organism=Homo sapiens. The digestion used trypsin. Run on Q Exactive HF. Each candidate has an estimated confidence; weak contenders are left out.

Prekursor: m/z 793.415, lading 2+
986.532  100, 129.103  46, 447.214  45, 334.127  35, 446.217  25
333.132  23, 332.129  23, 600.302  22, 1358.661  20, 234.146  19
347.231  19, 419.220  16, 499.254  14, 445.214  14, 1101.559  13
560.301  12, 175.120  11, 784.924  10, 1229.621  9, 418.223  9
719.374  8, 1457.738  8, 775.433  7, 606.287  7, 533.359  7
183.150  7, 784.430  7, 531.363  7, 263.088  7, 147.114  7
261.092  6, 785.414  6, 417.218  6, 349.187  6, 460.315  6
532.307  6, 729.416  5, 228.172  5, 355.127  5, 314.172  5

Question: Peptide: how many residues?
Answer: Its length is 14 residues.

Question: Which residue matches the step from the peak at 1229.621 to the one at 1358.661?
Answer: Gap: 129.040 | Match: glutamate (E) | Residue mass: 129.043

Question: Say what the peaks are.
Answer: 175.120 (y1); 228.172 (b2); 349.187 (y3); 600.302 (b5); 606.287 (y5); 719.374 (y6); 986.532 (y9); 1101.559 (y10); 1229.621 (y11); 1358.661 (y12); 1457.738 (y13)

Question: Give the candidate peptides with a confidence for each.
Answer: KVEQDPGLLQESSR
Probability correct: 0.99

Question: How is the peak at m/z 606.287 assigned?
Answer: m/z 606.287 represents y5, namely the last 5 residues (QESSR), charge 1+.

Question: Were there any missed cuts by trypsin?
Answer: It contains 1, located after K1.